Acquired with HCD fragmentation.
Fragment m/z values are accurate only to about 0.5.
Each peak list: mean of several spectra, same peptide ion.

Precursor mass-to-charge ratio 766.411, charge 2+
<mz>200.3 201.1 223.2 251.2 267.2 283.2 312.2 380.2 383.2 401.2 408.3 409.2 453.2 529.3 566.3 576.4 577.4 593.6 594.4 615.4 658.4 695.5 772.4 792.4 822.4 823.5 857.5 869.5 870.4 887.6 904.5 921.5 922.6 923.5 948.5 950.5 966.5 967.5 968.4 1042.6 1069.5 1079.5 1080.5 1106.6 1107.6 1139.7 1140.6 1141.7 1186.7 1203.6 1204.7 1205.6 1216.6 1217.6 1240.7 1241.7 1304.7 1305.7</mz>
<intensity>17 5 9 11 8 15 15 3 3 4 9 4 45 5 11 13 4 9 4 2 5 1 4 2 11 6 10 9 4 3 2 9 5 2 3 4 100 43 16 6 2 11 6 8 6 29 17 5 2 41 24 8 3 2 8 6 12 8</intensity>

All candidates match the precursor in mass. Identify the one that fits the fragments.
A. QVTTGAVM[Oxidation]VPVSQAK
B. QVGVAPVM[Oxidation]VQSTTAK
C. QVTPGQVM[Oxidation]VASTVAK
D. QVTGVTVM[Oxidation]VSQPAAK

The answer is QVTPGQVM[Oxidation]VASTVAK, option C.

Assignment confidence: confident
Fragment ions: 200.3 a2 or y2-H2O, 312.2 b3-NH3, 401.2 y4-NH3, 408.3 b4-H2O, 576.4 y6, 577.4 y6 isotope, 658.4 y7-NH3, 822.4 y8, 823.5 y8 isotope, 857.5 b8, 904.5 y9-NH3, 921.5 y9, 922.6 y9 isotope, 1106.6 y11, 1107.6 y11 isotope, 1203.6 y12, 1204.7 y12 isotope, 1304.7 y13, 1305.7 y13 isotope